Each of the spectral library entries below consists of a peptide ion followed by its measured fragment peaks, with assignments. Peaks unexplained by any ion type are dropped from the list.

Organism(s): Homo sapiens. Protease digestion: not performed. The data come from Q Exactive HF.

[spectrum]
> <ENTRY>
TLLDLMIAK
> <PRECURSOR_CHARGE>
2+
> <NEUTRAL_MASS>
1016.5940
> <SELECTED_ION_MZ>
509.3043
| Peak | ProductMz | RA | Ion |
| --- | --- | --- | --- |
| 1 | 803.472 | 10000 | y7 |
| 2 | 187.145 | 7690 | a2 |
| 3 | 690.388 | 2922 | y6 |
| 4 | 215.140 | 2517 | b2 |
| 5 | 201.124 | 1108 | y2-NH3 |
| 6 | 575.360 | 1071 | y5 |
| 7 | 473.244 | 1064 | internal LDLM |
| 8 | 129.103 | 1010 | y1-H2O |
| 9 | 916.556 | 901 | y8 |
| 10 | 342.203 | 617 | internal LLD |
| 11 | 331.235 | 573 | y3 |
| 12 | 218.150 | 384 | y2 |
| 13 | 462.276 | 364 | y4 |
| 14 | 360.160 | 363 | internal DLM |
| 15 | 328.224 | 320 | b3 |
| 16 | 199.181 | 216 | internal LL-CO |
| 17 | 314.208 | 174 | y3-NH3 |
| 18 | 227.176 | 163 | internal LL |
| 19 | 200.140 | 148 | y2-H2O |
| 20 | 310.214 | 142 | b3-H2O |
| 21 | 445.250 | 136 | y4-NH3 |
Reliability: very high, 99%